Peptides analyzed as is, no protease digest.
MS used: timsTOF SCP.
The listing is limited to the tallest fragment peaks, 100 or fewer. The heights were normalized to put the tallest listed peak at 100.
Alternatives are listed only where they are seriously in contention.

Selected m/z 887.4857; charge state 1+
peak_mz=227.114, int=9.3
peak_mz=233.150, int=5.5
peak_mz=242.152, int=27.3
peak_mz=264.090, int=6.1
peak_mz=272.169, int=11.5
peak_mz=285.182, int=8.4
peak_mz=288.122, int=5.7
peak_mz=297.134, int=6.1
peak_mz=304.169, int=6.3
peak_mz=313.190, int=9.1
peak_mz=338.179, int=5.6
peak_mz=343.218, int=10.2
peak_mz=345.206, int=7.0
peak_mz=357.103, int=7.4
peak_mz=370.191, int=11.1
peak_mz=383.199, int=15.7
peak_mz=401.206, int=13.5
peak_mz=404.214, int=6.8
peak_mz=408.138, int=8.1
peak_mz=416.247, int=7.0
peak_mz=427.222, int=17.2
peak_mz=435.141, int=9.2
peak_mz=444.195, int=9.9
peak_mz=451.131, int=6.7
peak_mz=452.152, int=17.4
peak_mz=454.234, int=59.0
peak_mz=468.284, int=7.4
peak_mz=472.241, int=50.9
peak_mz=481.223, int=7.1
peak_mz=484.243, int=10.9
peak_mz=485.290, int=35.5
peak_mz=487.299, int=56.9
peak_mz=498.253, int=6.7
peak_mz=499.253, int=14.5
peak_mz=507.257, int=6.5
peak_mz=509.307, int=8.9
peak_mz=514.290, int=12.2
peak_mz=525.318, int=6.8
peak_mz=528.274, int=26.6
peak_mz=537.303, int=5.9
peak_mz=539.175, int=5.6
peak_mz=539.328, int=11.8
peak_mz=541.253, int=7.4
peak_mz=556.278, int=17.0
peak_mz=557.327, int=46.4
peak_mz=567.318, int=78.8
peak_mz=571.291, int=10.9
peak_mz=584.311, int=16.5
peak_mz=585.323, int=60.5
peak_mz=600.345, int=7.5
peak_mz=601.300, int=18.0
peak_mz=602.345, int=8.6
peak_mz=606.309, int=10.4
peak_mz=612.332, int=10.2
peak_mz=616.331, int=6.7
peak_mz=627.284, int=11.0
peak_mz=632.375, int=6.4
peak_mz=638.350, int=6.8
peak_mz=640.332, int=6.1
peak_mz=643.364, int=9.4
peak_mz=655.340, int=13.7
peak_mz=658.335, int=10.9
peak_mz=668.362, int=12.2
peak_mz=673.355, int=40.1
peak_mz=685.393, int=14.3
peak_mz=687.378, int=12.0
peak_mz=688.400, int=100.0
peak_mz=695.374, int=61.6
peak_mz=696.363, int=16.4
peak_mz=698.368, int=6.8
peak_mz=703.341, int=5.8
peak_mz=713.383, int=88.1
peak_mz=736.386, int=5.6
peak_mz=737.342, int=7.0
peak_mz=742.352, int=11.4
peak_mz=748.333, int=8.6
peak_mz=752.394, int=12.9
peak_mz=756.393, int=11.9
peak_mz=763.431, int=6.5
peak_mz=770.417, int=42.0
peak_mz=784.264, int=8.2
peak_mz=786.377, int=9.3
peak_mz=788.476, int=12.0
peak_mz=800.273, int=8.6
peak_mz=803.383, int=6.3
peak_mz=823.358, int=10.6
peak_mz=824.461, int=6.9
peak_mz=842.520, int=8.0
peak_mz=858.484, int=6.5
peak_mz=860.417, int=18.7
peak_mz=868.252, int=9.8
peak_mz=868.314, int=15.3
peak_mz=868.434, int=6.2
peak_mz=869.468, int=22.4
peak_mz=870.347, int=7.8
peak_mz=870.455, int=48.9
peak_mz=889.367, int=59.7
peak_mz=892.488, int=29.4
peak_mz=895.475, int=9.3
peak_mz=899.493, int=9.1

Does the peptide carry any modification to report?
No reportable modification.

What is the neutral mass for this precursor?
886.478 Da = 1 × (m/z − 1.00728).

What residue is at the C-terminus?
Valine, V.

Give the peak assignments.
int LQ at 242.15; b3 at 272.17; int ALQ at 313.19; b4-H2O at 383.20; b4 at 401.21; y4 at 416.25; b5-H2O at 454.23; b5 at 472.24; y5 at 487.30; a6 at 557.33; b6-H2O at 567.32; b6 at 585.32; y6 at 616.33; y7-H2O at 655.34; y7 at 673.36; a7 at 685.39; b7-H2O at 695.37; b7-NH3 at 696.36; b7 at 713.38; b8-H2O at 752.39; b8 at 770.42; p-H2O at 869.47; p-NH3 at 870.46

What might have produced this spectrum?
TLGEALQGV
Confidence: 0.99